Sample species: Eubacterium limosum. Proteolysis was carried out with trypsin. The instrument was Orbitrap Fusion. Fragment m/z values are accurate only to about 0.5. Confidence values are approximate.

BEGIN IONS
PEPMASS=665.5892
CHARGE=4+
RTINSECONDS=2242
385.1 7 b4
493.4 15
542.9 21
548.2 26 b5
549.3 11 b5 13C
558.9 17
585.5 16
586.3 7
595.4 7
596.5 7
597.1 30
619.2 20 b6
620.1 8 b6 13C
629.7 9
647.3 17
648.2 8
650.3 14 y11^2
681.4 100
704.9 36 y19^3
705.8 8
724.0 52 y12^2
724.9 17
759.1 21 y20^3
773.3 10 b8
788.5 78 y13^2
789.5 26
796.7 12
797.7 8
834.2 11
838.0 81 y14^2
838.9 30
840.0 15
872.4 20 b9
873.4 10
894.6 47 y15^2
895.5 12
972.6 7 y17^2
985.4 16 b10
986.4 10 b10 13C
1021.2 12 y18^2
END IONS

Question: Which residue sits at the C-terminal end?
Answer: It is lysine (K).

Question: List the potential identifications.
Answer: AAELYAPGVLVEFETVPDFTEHPK (confidence 0.99)

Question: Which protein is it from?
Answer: Methanol--corrinoid methyltransferase (B2M23_16850, A0AAC9QWL9), residues 74 to 97 (other genes whose proteins hold it: 2).

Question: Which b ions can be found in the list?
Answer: b4, b5, b6, b8, b9 and b10.

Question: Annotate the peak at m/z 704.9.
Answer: You are looking at y19^3 at m/z 704.9, which corresponds to the last 19 residues (APGVLVEFETVPDFTEHPK), charge 3+.